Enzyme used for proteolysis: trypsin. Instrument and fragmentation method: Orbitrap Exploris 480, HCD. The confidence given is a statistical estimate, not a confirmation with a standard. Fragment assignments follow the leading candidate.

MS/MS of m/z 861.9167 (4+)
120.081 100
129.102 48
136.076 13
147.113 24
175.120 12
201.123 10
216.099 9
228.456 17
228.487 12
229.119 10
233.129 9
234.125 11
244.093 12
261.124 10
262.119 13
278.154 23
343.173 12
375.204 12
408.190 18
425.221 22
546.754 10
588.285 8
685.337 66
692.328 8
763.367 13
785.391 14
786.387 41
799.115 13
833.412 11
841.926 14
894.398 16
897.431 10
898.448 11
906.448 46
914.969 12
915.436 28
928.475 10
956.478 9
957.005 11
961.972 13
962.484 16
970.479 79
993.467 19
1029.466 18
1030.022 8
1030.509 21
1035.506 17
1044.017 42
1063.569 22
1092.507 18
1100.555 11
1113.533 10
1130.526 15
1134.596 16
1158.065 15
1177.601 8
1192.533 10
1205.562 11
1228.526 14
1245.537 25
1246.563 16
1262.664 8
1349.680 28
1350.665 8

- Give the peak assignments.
  147.113  y1 +K
278.154  y2 +M
425.221  y3 +F
588.285  y4 +Y
685.337  y5 +P
343.173  y5^2
786.387  y6 +T
915.436  y7 +E
1029.466  y8 +N
1130.526  y9 +T
1245.537  y10 +D
692.328  b6
763.367  b7 +A
1092.507  b10 +SNQ
546.754  b10^2
1205.562  b11 +L
785.391  b14^2 +INH
841.926  b15^2 +I
906.448  b16^2 +E
970.479  b17^2 +Q
1044.017  b18^2 +F
1100.555  b19^2 +L
1158.065  b20^2 +D
129.102  y1-H2O
261.124  y2-NH3
408.190  y3-NH3
897.431  y7-H2O
1228.526  y10-NH3
833.412  b15-NH3^2
961.972  b17-NH3^2
1035.506  b18-NH3^2
201.123  int. LD-CO
216.099  int. TN
229.119  int. LD
244.093  int. NE
120.081  immonium F
136.076  immonium Y

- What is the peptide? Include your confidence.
  1. KASFEEASNQLINHIEQFLDTNETPYFMK | 0.99

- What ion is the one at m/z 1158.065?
  The peak at m/z 1158.065 is b20^2: the first 20 residues (KASFEEASNQLINHIEQFLD), charge 2+.

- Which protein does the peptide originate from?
  X-ray repair cross-complementing protein 5 (XRCC5, P13010), residues 606 to 634.

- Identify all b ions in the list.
  b6, b7, b10, b11, b14, b15, b16, b17, b18, b19 and b20.